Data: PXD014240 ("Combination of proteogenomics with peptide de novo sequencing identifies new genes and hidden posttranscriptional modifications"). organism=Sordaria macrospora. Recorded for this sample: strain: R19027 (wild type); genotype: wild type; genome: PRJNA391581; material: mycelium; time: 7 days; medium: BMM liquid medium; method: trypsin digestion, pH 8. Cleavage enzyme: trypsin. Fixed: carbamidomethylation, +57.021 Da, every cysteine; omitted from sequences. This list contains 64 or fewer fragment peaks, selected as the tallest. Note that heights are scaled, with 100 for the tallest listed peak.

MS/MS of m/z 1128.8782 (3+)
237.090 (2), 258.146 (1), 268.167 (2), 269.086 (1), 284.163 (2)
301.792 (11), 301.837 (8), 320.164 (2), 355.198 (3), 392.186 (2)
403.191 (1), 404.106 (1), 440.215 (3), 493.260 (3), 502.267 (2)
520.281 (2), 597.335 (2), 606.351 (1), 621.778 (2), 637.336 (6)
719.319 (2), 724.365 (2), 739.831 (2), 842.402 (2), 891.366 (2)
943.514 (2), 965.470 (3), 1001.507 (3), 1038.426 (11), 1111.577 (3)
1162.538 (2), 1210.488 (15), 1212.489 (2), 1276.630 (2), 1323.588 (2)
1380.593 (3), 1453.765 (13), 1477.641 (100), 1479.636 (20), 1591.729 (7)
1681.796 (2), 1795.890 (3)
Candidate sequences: {"TVTAFIDQGLDDKNYIIPGLGDFGDRYYSM": 0.90}
Monoisotopic mass: 3383.6020 Da; Precursor error: +3.2 ppm; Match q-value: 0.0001; Taxon: Sordaria macrospora; Precursor neutral mass: 3383.613 Da; Order not shown by the fragments: T1-F5, I6-D12, K13-Y15, G21-D22, G24-D25, R26-Y28, S29-M30
Peaks accounted for: 237.090 y2, 719.319 y5, 891.366 y7, 1038.426 y8, 1210.488 y10, 1323.588 y11, 1380.593 y12, 1477.641 y13, 520.281 b5, 1276.630 b12, 1681.796 b15, 284.163 b3-H2O, 355.198 b4-H2O, 502.267 b5-H2O, 268.167 internal IPG, 440.215 internal PGLGD